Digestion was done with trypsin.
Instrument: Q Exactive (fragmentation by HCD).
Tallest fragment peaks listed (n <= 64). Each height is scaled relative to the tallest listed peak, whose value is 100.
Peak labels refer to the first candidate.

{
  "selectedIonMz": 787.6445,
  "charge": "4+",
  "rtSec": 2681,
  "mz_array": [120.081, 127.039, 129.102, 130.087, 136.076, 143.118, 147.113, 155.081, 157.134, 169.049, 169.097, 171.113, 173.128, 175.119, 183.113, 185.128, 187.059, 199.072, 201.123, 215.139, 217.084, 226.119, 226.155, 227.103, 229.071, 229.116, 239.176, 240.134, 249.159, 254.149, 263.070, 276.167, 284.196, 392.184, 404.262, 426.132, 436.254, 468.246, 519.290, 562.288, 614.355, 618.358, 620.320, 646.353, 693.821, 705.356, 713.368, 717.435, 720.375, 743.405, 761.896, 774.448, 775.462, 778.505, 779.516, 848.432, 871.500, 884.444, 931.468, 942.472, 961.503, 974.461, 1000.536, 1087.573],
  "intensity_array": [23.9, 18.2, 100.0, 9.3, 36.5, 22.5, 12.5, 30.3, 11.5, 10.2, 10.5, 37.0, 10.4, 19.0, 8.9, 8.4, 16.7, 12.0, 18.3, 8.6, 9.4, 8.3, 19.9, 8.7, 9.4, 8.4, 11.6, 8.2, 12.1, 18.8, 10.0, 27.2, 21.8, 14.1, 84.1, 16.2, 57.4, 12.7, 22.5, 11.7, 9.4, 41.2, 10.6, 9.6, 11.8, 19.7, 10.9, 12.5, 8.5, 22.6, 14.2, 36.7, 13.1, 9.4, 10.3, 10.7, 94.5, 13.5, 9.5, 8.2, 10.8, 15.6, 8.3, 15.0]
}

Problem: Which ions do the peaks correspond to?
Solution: y1 = 147.113; y3 = 404.262; y4 = 519.290; y5 = 618.358; y7 = 774.448; y8 = 871.500; y8²⁺ = 436.254; y9 = 1000.536; y10 = 1087.573; b2 = 171.113; b3 = 284.196; b5 = 562.288; b12²⁺ = 705.356; b13²⁺ = 761.896; b16²⁺ = 974.461; y1-H2O = 129.102; y1-NH3 = 130.087; a2 = 143.118; int PG = 155.081; int AI-CO = 157.134; int LS-CO = 173.128; int LS-H2O = 183.113; int AI = 185.128; int SE-H2O = 199.072; int LS = 201.123; int SE = 217.084; int PK = 226.155; int EP = 227.103; int PGV = 254.149; int M(ox)D = 263.070; int IYD = 392.184; int YM(ox)D = 426.132; int PGVVD = 468.246; immonium Y = 136.076

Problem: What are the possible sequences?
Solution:
* VAIYDPKVEHEQIYM(ox)DLSEPGVVDTRK: 0.99